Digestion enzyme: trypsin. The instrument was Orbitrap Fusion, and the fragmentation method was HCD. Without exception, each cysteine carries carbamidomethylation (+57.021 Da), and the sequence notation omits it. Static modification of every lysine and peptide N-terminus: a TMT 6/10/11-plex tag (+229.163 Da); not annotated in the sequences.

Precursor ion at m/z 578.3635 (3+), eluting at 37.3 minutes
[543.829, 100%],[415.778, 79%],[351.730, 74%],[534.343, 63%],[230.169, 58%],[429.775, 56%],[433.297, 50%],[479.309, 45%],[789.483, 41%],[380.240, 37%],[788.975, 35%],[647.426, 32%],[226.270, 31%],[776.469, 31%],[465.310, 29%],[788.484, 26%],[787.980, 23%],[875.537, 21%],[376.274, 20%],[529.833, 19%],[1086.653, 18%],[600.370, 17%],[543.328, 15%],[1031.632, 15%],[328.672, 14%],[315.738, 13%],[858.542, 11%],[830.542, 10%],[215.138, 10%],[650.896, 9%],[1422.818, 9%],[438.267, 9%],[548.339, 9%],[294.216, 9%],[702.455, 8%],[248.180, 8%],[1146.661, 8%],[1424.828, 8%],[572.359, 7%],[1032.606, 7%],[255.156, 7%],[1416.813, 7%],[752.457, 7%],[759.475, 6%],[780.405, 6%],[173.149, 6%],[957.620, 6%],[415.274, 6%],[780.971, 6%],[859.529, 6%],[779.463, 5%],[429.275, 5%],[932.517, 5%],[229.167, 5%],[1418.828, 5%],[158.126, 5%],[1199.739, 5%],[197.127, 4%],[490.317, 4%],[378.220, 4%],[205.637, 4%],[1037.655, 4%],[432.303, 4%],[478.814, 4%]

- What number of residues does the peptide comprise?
  It has 10 residues.

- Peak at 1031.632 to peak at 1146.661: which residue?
  Measured gap 115.029 versus residue mass 115.027: a match to aspartate (D).

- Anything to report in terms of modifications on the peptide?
  No, none.

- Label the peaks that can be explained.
  376.274 (y1), 433.297 (y2), 534.343 (y3), 647.426 (y4), 776.469 (y5), 875.537 (y6), 438.267 (y6^2), 1031.632 (y8), 1146.661 (y9), 294.216 (b1^2), 702.455 (b2), 351.730 (b2^2), 759.475 (b3), 380.240 (b3^2), 858.542 (b4), 429.775 (b4^2), 957.620 (b5), 479.309 (b5^2), 1086.653 (b6), 543.829 (b6^2), 1199.739 (b7), 600.370 (b7^2), 650.896 (b8^2), 830.542 (a4), 572.359 (p-H2O^3), 197.127 (internal IT-H2O), 215.138 (internal IT), 230.169 (cleaved tag)

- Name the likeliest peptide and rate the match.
  KDGVVEITGK
Confidence: confident

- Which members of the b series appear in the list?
  b1, b2, b3, b4, b5, b6, b7 and b8.

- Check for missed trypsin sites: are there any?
  Number missed: 1, directly after K1.

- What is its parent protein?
  Heat shock protein beta-1 (HSPB1, P04792), residues 114 to 123.